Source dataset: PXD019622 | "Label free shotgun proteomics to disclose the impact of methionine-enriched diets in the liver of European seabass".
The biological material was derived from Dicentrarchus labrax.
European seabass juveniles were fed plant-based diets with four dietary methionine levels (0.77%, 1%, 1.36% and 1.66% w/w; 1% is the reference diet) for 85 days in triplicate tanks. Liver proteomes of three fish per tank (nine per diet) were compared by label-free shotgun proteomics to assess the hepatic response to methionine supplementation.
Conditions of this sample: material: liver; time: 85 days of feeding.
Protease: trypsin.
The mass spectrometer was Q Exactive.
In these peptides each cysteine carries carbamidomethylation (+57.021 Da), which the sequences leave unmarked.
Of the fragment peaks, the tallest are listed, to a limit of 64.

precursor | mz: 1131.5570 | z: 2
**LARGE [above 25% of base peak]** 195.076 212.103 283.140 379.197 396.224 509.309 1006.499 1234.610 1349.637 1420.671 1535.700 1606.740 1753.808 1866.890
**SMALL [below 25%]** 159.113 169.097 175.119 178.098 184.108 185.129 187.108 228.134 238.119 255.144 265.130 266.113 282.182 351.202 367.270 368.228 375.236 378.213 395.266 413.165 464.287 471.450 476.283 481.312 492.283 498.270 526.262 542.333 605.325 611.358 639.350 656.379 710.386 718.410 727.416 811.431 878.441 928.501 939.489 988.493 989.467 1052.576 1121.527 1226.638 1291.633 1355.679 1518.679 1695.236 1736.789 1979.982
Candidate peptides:
1. NPALIFADADLDQCIETTVR (prob. 0.99)
Modifications: only the fixed ones
Chemical formula: C97H156N26O34S
Calculated mass: 2261.0998 Da
Precursor neutral mass: 2261.099 Da
Order not shown by the fragments: N1-P2, T18-V19
Interpreted peaks: 169.097 is int PA; 175.119 is y1; 184.108 is a2; 185.129 is int AL; 195.076 is b2-17; 212.103 is b2; 255.144 is a3; 265.130 is b3-18; 266.113 is b3-17; 282.182 is int PAL; 283.140 is b3; 368.228 is a4; 375.236 is y3; 378.213 is b4-18; 379.197 is b4-17; 395.266 is int PALI; 396.224 is b4; 476.283 is y4; 481.312 is a5; 492.283 is b5-17; 509.309 is b5; 542.333 is int PALIF; 605.325 is y5; 639.350 is b6-17; 656.379 is b6; 710.386 is b7-17; 718.410 is y6; 727.416 is b7; 878.441 is y7; 988.493 is y8-18; 989.467 is y8-17; 1006.499 is y8; 1121.527 is y9; 1234.610 is y10; 1349.637 is y11; 1420.671 is y12; 1518.679 is y13-17; 1535.700 is y13; 1606.740 is y14; 1736.789 is y15-17; 1753.808 is y15; 1866.890 is y16; 1979.982 is y17